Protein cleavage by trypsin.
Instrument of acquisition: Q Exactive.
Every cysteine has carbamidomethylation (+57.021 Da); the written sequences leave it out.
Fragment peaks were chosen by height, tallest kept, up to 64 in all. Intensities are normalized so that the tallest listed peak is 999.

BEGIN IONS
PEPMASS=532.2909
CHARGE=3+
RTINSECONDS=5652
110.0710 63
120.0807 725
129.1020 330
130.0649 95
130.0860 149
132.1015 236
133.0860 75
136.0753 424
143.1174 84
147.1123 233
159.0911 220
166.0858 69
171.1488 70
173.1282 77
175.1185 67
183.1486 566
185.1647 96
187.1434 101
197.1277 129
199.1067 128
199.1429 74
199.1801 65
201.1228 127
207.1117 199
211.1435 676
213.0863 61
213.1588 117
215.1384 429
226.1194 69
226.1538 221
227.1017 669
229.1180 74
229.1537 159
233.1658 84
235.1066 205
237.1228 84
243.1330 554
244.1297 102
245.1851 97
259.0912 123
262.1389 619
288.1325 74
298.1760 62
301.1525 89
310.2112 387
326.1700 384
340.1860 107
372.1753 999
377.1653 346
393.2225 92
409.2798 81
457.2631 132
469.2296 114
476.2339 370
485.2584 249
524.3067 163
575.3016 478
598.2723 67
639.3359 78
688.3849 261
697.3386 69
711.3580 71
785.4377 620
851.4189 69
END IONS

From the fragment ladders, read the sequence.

The neutral mass of the precursor (m/z 532.2909, 3+) is 1593.851 Da.

Stepping through the y ions from the C-terminus, beginning from water plus a proton (19.018):
y1 147.1123: +128.0945 = K
y2 262.1389: +115.0266 = D
y3 377.1653: +115.0264 = D
y4 476.2339: +99.0686 = V
y5 575.3016: +99.0677 = V
y6 688.3849: +113.0833 = L/I
y7 785.4377: +97.0528 = P
How far from the last y ion to MH+? 809.42 = unidentified residues

b series from the N-terminal end, starting value H+ (1.007):
b2 243.1330: +242.1257 = a gap, perhaps E + L/I, or K + N
b3 372.1753: +129.0423 = E
b4 485.2584: +113.0831 = L/I
b6 711.3580: +226.0996 = a gap, perhaps E + P

Across the two ladders, b 711.3580 to the complement of y 785.4377: 99.07 = V

These singly charged ions give only part of the sequence: (242.1257 Da)EL(226.0996 Da)VPLVVDDK. Each L may be isoleucine.

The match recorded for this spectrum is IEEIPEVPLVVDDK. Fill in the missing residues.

242.1257 Da is IE, whose residues add up to 242.127.
226.0996 Da is PE, whose residues add up to 226.095.
Whole peptide: calculated 1593.850 Da, measured 1593.851.

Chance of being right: 99%
Labelled peaks:
y1-H2O	129.1020
y1-NH3	130.0860
y1	147.1123
a2	215.1384
b2	243.1330
y2-H2O	244.1297
y2	262.1389
int. VPL	310.2112
int. PEV	326.1700
int. EIP	340.1860
b3	372.1753
y3	377.1653
y7²⁺	393.2225
int. VPLV	409.2798
a4	457.2631
int. EEIP	469.2296
y4	476.2339
b4	485.2584
int. PLVVD	524.3067
y5	575.3016
int. PLVVDD	639.3359
y6	688.3849
b6	711.3580
y7	785.4377